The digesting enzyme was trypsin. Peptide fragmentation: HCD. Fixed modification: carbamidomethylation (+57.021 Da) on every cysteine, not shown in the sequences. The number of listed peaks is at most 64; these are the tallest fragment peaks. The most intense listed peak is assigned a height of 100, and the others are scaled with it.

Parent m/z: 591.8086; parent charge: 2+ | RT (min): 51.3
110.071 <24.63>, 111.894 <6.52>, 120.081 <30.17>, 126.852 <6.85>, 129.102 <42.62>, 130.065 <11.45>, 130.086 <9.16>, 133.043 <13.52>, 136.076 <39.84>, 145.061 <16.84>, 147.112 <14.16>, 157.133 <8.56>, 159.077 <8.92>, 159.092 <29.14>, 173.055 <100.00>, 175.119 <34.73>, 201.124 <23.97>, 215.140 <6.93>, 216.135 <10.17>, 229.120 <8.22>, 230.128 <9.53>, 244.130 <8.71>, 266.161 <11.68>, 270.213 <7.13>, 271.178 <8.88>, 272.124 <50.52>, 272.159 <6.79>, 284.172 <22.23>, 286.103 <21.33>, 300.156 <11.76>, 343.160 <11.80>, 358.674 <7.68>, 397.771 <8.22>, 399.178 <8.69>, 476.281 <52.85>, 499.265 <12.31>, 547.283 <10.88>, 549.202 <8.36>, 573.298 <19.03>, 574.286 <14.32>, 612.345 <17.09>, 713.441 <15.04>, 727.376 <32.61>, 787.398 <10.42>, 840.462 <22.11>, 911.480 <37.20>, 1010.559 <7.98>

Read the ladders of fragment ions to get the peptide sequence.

The neutral mass calculated from the precursor m/z 591.8086 and charge 2+ is 1181.603 Da.

The y ladder begins at 19.018 (water plus a proton) and is read from the C-terminus:
y1 147.112: +128.094 = K
y2 284.172: +137.060 = H
y4 499.265: +215.093 = possibly N + T, or Q + S (order not shown)
y5 612.345: +113.080 = L/I
y6 727.376: +115.031 = D
y7 840.462: +113.086 = L/I
y8 911.480: +71.018 = A
y9 1010.559: +99.079 = V
Mass difference, last y ion to MH+: 172.05 = possibly D + G (order not shown)

The b ladder begins at 1.007 (a proton) and is read from the N-terminus:
b 173.055: +172.048 = possibly D + G (order not shown)
b 272.124: +99.069 = V
b 343.160: +71.036 = A

Partial sequence: <gap 172.048>VALDL<gap 215.093>HK. Read L as L or I.

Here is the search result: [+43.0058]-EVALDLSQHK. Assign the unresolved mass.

172.048 = [+43.0058]-E (calculated 172.048)
215.093 = SQ (calculated 215.091)
Peptide mass: 1181.604 Da (calculated).

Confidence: 90%
Fragment assignments:
y1: 147.112
y2: 284.172
y4: 499.265
y5: 612.345
y6: 727.376
y7: 840.462
y8: 911.480
y9: 1010.559
b1: 173.055
b2: 272.124
b3: 343.160
y1-H2O: 129.102
y1-NH3: 130.086
y2-H2O: 266.161
a1: 145.061
a2: 244.130
internal-LS: 201.124
internal-LD: 229.120
internal-ALD: 300.156
H immonium: 110.071